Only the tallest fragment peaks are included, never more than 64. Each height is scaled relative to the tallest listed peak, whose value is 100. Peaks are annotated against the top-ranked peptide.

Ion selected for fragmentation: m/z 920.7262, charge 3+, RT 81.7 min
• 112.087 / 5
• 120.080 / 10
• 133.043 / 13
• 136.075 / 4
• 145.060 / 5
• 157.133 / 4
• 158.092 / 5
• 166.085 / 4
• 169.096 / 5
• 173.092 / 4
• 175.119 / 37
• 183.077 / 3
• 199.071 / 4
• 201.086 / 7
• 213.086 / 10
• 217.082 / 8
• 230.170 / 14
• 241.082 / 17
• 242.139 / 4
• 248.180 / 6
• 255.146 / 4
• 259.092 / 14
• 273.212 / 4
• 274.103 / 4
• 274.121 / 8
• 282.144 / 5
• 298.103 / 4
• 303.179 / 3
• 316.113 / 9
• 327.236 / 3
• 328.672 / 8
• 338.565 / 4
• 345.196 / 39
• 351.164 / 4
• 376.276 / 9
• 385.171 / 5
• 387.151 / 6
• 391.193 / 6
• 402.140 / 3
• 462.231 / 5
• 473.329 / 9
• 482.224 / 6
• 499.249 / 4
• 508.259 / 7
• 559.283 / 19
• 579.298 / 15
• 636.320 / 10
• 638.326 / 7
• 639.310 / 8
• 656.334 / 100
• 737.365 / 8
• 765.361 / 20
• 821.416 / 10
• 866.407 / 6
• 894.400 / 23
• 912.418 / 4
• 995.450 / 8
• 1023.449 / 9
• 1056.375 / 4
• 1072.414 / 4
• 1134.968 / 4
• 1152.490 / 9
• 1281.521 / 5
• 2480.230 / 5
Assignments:
112.087	immonium R-NH3
120.080	immonium F
136.075	immonium Y
145.060	GS internal
158.092	y1-NH3+
169.096	PA internal
173.092	AT internal
175.119	y1+
199.071	SE-H2O internal
213.086	DP internal
217.082	SE internal
230.170	tag ion
241.082	EE-H2O internal
259.092	EE internal
274.103	EGS internal
298.103	GEE-H2O internal
316.113	GEE internal
328.672	y6++
345.196	b1+
385.171	PATD internal
387.151	AGEE internal
391.193	y3+
462.231	y4+
482.224	PPATD internal
508.259	b2+
559.283	y5+
579.298	b3+
636.320	b4+
638.326	y6-H2O+
639.310	y6-NH3+
656.334	y6+
737.365	a5+
765.361	b5+
866.407	a6+
894.400	b6+
995.450	a7+
1023.449	b7+
1152.490	b8+
1281.521	b9+
Top hit: (+229.16)-N(+0.98)YAGEEEEEGSGSSEGFDPPATDR
Assignment confidence: 0.99
PTMs: a TMT 6/10/11-plex tag on the N-terminus and deamidation on N1; Molecular formula: C111[13C]4H167N28[15N]O50; Calculated monoisotopic mass: 2759.1521 Da; Error: +1.7 ppm; Matched intensity: 79%; Backbone bonds with an ion: 14 of 23; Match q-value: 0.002; Species: Homo sapiens; Precursor neutral mass: 2759.157 Da; Stretches of unproven order: G10-D18, T22-D23

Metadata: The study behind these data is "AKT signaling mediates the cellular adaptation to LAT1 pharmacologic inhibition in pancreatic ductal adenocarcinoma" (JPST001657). Species sampled: Homo sapiens. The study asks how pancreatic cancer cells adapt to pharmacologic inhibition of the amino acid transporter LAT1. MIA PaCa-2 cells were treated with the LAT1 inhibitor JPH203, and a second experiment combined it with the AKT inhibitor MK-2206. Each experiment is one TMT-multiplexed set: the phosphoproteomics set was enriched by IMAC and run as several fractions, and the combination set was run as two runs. The sample: strain: MIA PaCa-2; material: cells. The protease used was trypsin. Instrument of acquisition: Q Exactive.